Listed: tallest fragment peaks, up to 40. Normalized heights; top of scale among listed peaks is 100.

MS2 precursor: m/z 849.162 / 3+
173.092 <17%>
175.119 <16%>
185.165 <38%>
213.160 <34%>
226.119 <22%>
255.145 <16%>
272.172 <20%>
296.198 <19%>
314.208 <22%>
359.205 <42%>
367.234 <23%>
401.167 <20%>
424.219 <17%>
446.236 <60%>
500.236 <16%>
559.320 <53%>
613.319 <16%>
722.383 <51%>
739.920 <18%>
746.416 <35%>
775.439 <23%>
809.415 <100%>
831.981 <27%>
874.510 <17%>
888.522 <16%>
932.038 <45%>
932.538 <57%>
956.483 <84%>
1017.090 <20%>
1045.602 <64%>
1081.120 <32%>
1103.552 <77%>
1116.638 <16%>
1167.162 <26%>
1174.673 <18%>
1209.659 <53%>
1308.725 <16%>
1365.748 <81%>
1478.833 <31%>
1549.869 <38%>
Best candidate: VLTAAGGLSLLALGVYTAKGATGVVSR
ID confidence: 99%
Intensity explained: 55%
Source protein: ATPase family AAA domain-containing protein 3A homolog (bor, Q9VEX6)
Position in protein: 253-279
Taxon: Drosophila melanogaster
Fragment matches: 175.119 (y1) | 185.165 (a2) | 213.160 (b2) | 296.198 (b3-H2O) | 314.208 (b3) | 367.234 (b4-H2O) | 739.920 (y15++) | 746.416 (y8) | 775.439 (y16++) | 831.981 (y17++) | 874.510 (y9) | 888.522 (y18++) | 932.038 (y19++) | 932.538 (y19++ 13C) | 1017.090 (y21++) | 1045.602 (y22++) | 1081.120 (y23++) | 1116.638 (y24++) | 1167.162 (y25++) | 1209.659 (y12) | 1308.725 (y13) | 1365.748 (y14) | 1478.833 (y15) | 1549.869 (y16)
Likely co-fragmented peptide: ATAPTSDVLYVALTSKPDGTSTLFFSYLSSPR, 4+, precursor 848.94. Ions: 173.092 (b2) | 272.172 (y2) | 359.205 (y3) | 446.236 (y4) | 559.320 (y5) | 722.383 (y6) | 809.415 (y7) | 956.483 (y8) | 1103.552 (y9)

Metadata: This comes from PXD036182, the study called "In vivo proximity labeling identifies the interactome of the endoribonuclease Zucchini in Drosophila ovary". Origin (species): Drosophila melanogaster. The protein sample was treated with trypsin for digestion. Fragmentation was carried out by HCD, with Orbitrap Eclipse as the instrument.